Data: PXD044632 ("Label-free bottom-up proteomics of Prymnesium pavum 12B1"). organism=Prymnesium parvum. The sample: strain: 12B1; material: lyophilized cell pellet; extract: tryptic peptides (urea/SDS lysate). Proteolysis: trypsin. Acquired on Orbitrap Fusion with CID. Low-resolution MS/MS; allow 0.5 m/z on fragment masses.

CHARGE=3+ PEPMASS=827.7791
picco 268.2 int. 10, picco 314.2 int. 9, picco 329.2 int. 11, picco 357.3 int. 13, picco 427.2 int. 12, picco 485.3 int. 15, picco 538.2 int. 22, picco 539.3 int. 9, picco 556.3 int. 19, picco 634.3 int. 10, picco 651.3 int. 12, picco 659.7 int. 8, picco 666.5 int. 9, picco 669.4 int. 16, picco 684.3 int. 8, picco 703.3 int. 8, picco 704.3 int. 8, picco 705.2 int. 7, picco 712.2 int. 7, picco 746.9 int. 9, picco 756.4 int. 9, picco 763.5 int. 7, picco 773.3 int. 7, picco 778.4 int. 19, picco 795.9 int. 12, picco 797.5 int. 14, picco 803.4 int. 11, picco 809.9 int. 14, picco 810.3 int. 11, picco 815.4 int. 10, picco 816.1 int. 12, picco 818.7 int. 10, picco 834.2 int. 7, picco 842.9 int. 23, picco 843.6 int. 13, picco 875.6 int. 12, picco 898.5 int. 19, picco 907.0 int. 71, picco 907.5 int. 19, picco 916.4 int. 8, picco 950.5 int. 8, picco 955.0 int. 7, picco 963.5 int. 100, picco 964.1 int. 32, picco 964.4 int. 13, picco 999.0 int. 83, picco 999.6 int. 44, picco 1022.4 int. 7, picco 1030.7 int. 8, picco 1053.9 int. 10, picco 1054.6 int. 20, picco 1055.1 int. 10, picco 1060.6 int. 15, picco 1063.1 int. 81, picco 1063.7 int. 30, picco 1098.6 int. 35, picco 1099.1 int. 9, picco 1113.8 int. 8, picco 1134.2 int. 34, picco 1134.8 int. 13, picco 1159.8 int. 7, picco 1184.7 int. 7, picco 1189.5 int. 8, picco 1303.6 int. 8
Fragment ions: 963.5: y17²⁺ | 999.0: y18²⁺ | 1063.1: y19²⁺ | 907.0: y16²⁺ | 1098.6: y20²⁺ | 1134.2: y21²⁺ | 842.9: y15²⁺ | 538.2: b6-H2O | 556.3: b6 | 778.4: y14²⁺ | 669.4: b7 | 1060.6: y10 | 485.3: b5 | 797.5: b8 | 357.3: b4 | 875.6: y8 | 651.3: b7-H2O | 329.2: a4 | 1053.9: b20²⁺ or y19-H2O²⁺ | 268.2: b3-H2O | 756.4: y21³⁺ | 666.5: y18³⁺ | 539.3: b6-H2O iso1 | 834.2: y15-H2O²⁺ | 1184.7: y22²⁺
What it could be: {"LTAAQALQEPWIVGQGTDVKLDK": "99%"}
PTMs: none; Bond coverage: 11 of 22; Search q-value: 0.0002; Source protein: Protein kinase domain-containing protein (AB1Y20_006293, A0AB34J465); Neutral mass: 2480.315 Da; Residues the ladder does not order: P10-V13, G14-Q15, G16-K23